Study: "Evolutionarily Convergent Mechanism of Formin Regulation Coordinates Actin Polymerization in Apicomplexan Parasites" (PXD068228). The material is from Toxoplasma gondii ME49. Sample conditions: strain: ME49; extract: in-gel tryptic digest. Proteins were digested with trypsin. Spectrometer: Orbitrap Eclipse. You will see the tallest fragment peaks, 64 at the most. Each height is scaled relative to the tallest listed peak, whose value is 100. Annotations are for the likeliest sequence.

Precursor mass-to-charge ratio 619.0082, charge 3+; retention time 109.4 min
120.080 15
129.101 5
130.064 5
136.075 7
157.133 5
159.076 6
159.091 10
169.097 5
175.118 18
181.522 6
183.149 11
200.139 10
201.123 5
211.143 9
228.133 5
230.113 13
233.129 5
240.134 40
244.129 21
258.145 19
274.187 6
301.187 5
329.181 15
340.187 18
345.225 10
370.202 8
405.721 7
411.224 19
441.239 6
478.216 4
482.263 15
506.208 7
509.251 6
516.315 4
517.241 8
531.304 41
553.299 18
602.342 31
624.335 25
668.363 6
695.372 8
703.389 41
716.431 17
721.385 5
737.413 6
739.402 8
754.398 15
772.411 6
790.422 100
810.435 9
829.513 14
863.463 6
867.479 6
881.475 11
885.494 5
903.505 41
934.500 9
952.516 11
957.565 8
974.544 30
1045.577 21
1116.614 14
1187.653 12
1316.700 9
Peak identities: y1 +R at 175.118, y2 +V at 274.187, y3 +A at 345.225, y4 +W at 531.304, y5 +A at 602.342, y6 +T at 703.389, y7 +S at 790.422, y8 +L at 903.505, y9 +A at 974.544, y10 +A at 1045.577, y11 +A at 1116.614, y12 +A at 1187.653, y13 +E at 1316.700, b2 +AS at 159.076, b3 +V at 258.145, b4 +A at 329.181, b7 +PLE at 668.363, b8 +A at 739.402, b9 +A at 810.435, b10 +A at 881.475, b11 +A at 952.516, y7-H2O at 772.411, y8-H2O at 885.494, b3-H2O at 240.134, b8-H2O at 721.385, b10-H2O at 863.463, b11-H2O at 934.500, a4 at 301.187, internal AP at 169.097, internal PL-CO at 183.149, internal LS at 201.123, internal PL at 211.143, internal PLE at 340.187, internal APLE at 411.224, internal PLEAA at 482.263, internal PLEAAA at 553.299, Imm-W at 159.091
First choice: ASVAPLEAAAALSTAWAVR - 99%
Molecular formula: C83H135N23O25 | Error: +1.5 ppm | Matched intensity: 72% | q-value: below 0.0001 | Protein: Uncharacterized protein (TGME49_269290, S8GIN8) | Organism: Toxoplasma gondii